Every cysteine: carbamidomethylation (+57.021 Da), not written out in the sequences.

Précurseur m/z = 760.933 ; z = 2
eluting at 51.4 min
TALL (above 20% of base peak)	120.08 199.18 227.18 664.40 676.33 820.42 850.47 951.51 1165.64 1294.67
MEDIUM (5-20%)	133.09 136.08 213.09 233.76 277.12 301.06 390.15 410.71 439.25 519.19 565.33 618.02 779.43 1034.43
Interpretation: LLETLTADVGFLTK
Chance of being right: 0.99
Mods: none; Molecular formula: C70H117N15O22; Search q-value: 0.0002; Protein's organism: Nezara viridula
Assignments: 565.33 -> y5 | 664.40 -> y6 | 779.43 -> y7 | 850.47 -> y8 | 951.51 -> y9 | 1165.64 -> y11 | 1294.67 -> y12 | 227.18 -> b2 | 439.25 -> b4-H2O | 199.18 -> a2 | 120.08 -> F immonium

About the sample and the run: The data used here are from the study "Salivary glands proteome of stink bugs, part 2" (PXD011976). The sample derives from Nezara viridula. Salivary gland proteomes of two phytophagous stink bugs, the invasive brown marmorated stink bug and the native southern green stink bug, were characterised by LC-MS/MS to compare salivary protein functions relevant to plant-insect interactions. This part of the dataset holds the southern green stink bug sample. Sample conditions: material: salivary glands; sex and stage: mature female; extract: soluble protein extract, trypsin digest. Enzymatic digestion was performed using trypsin. The experiment used Q Exactive Plus as its mass spectrometer.